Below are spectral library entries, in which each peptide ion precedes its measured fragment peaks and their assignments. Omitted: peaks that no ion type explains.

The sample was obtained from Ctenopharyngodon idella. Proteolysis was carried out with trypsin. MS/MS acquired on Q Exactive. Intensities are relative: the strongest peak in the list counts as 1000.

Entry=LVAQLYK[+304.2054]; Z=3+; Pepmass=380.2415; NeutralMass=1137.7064
m/e & height & Annotation \\
101.071 & 71 & imm Q \\
136.076 & 1000 & imm Y \\
143.117 & 10 & int(VA-CO) \\
171.112 & 14 & int(VA) \\
185.164 & 260 & a2 \\
200.103 & 220 & int(AQ) \\
213.159 & 248 & b2 \\
242.150 & 26 & int(QL) \\
284.197 & 60 & b3 \\
299.171 & 65 & int(VAQ) \\
307.692 & 12 & y2^2 \\
313.186 & 61 & int(AQL) \\
384.259 & 12 & a4 \\
412.254 & 69 & b4 \\
451.314 & 338 & y1 \\
614.375 & 69 & y2 \\
727.462 & 14 & y3 \\
$$$$
Assignment confidence: 95%

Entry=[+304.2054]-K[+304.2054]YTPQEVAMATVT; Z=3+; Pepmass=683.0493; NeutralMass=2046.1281
m/e & height & Annotation \\
102.055 & 72 & y1-H2O \\
104.053 & 253 & imm M \\
136.075 & 116 & imm Y \\
155.081 & 65 & int(AT-H2O) \\
173.092 & 52 & int(AT) \\
175.090 & 83 & int(AM-CO) \\
201.123 & 127 & y2-H2O \\
203.085 & 101 & int(AM) \\
219.134 & 108 & y2 \\
226.118 & 89 & int(PQ) \\
305.210 & 98 & cleaved tag \\
355.159 & 179 & int(PQE) \\
369.259 & 94 & b1^2 \\
450.790 & 122 & b2^2 \\
454.229 & 54 & int(PQEV) \\
492.308 & 90 & b3-H2O^2 \\
492.803 & 27 & b3-NH3^2 \\
501.313 & 286 & b3^2 \\
525.265 & 49 & int(PQEVA) \\
613.867 & 290 & b5^2 \\
678.388 & 1000 & b6^2 \\
727.923 & 653 & b7^2 \\
737.503 & 103 & b1 \\
754.429 & 60 & b8-H2O^2 \\
763.441 & 787 & b8^2 \\
828.963 & 55 & b9^2 \\
905.992 & 28 & b11-H2O^2 \\
983.604 & 65 & b3-H2O \\
1001.614 & 81 & b3 \\
$$$$
Assignment confidence: 99%